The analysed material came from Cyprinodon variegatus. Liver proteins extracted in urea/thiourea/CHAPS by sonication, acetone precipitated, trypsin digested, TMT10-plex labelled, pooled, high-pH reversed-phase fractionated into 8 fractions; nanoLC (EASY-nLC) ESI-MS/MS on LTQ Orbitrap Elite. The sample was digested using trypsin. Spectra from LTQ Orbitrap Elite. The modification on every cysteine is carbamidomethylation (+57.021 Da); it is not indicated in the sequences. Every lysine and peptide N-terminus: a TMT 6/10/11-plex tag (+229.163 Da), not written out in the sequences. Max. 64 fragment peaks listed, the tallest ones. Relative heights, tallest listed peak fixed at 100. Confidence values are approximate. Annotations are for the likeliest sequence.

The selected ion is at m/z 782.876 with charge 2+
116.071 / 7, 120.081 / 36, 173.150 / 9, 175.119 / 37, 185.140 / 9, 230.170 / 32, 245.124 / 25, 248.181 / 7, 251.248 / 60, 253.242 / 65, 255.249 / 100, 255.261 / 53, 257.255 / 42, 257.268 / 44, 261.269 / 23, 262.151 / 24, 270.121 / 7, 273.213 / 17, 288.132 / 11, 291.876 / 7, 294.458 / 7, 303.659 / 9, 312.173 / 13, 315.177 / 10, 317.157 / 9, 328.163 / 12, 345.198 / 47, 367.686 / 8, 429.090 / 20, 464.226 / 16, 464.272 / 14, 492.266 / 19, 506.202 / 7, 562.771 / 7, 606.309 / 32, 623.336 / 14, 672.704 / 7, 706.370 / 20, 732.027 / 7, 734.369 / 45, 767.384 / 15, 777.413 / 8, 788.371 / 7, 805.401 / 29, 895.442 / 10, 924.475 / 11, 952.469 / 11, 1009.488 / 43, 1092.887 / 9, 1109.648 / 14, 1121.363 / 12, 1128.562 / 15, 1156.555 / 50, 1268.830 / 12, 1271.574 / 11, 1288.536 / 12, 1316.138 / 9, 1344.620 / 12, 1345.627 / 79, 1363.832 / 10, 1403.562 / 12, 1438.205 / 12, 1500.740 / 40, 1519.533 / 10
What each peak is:
175.119: y1 +R
262.151: y2 +S
345.198: b1 +D
492.266: b2 +F
606.309: b3 +N
734.369: b4 +Q
805.401: b5 +A
952.469: b6 +F
1009.488: b7 +G
1156.555: b8 +F
245.124: y2-17
767.384: y7-64
895.442: y8-64
788.371: b5-17
464.272: a2
706.370: a4
777.413: a5
924.475: a6
1128.562: a8
120.081: immonium F
230.170: cleaved tag
Proposed peptide: DFNQAFGFM(ox)SR
Estimated confidence: 0.99
Modifications: oxidation on M9; Theoretical neutral mass: 1563.7343 Da; Bonds covered: 10 of 10; Neutral mass: 1563.737 Da; Residues the ladder does not order: none